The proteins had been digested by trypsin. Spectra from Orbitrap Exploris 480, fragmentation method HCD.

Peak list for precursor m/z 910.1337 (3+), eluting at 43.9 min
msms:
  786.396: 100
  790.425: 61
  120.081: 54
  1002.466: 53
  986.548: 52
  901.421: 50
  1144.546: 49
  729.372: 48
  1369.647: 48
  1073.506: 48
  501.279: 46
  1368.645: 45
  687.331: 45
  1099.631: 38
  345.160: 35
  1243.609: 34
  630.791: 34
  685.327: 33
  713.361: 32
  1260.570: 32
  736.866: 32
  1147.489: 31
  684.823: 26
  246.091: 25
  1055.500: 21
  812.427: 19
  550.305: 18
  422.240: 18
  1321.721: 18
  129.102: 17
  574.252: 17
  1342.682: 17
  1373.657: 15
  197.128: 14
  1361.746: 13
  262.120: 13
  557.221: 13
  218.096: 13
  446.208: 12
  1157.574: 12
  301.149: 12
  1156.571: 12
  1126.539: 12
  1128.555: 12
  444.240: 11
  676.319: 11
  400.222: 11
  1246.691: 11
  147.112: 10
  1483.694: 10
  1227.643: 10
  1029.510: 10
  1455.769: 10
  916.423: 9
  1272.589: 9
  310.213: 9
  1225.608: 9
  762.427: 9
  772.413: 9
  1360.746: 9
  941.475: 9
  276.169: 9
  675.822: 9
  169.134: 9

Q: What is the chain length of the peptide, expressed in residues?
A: Its length is 23 residues.

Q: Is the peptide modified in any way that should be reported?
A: None to report.

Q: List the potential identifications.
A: KWAGFTVPVIFNPDTNEVYQFQK (confidence 0.99)

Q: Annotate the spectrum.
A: 120.081 F immonium, 129.102 y1-H2O+, 147.112 y1+, 310.213 internal PVI, 422.240 y3+, 444.240 b8++, 550.305 y4+, 557.221 internal PDTNE, 675.822 y11-H2O++, 676.319 y11-NH3++, 684.823 y11++, 685.327 y11++ iso1, 713.361 y5+, 762.427 a7+, 772.413 b7-H2O+, 790.425 b7+, 812.427 y6+, 941.475 y7+, 986.548 b9+, 1055.500 y8+, 1099.631 b10+, 1156.571 y9+, 1157.574 y9+ iso1, 1246.691 b11+, 1360.746 b12+, 1361.746 b12+ iso1, 1368.645 y11+, 1369.647 y11+ iso1

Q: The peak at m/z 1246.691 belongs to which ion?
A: Ion: b11+. m/z: 1246.691. Corresponds to the first 11 residues (KWAGFTVPVIF), charge 1+.

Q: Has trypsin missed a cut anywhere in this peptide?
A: It contains 1, located after K1.